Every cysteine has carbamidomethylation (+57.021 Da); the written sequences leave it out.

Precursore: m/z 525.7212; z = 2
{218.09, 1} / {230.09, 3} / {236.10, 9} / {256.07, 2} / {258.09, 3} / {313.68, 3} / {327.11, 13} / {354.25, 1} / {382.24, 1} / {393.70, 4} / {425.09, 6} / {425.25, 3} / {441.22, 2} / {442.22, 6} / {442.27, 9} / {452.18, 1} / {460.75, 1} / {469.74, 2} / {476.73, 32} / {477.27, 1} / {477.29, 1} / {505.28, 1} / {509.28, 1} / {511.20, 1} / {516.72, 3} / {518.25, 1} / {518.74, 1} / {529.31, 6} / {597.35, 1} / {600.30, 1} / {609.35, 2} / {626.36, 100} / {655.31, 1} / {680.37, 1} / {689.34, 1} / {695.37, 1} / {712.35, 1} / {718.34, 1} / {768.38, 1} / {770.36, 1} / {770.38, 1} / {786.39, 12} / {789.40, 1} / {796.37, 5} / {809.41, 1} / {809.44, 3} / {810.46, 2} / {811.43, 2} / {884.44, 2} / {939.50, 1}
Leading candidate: S[+79.9663]PCPSPGIR (99%)
Modified residues: phosphorylation on S1
Theoretical neutral mass: 1049.4365 Da
Mass error: -8.3 ppm
Backbone bonds with an ion: 5 of 8
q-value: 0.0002
Protein: Guanine nucleotide exchange factor DBS (MCF2L, O15068)
Taxon: Homo sapiens
Neutral mass: 1049.428 Da
Residues whose order the peaks leave open: P6-R9
Explained peaks:
{218.09, 1} <none> / {230.09, 3} <none> / {236.10, 9} <none> / {256.07, 2} <none> / {258.09, 3} <internal PC> / {313.68, 3} <y6++> / {327.11, 13} <b3-H3PO4+> / {354.25, 1} <none> / {382.24, 1} <none> / {393.70, 4} <y7++> / {425.09, 6} <b3+> / {425.25, 3} <y4-NH3+> / {441.22, 2} <none> / {442.22, 6} <y8++> / {442.27, 9} <y4+> / {452.18, 1} <none> / {460.75, 1} <none> / {469.74, 2} <none> / {476.73, 32} <precursor-H3PO4++> / {477.27, 1} <none> / {477.29, 1} <none> / {505.28, 1} <none> / {509.28, 1} <none> / {511.20, 1} <b5-H3PO4+> / {516.72, 3} <precursor-H2O++> / {518.25, 1} <none> / {518.74, 1} <none> / {529.31, 6} <y5+> / {597.35, 1} <none> / {600.30, 1} <none> / {609.35, 2} <none> / {626.36, 100} <y6+> / {655.31, 1} <none> / {680.37, 1} <none> / {689.34, 1} <none> / {695.37, 1} <none> / {712.35, 1} <none> / {718.34, 1} <none> / {768.38, 1} <y7-H2O+> / {770.36, 1} <none> / {770.38, 1} <none> / {786.39, 12} <y7+> / {789.40, 1} <none> / {796.37, 5} <none> / {809.41, 1} <none> / {809.44, 3} <none> / {810.46, 2} <none> / {811.43, 2} <none> / {884.44, 2} <none> / {939.50, 1} <none>

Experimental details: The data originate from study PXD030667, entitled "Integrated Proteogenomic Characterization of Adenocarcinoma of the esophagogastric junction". The sample under study is from Homo sapiens. Protease: trypsin. The peptides were measured on autoflex.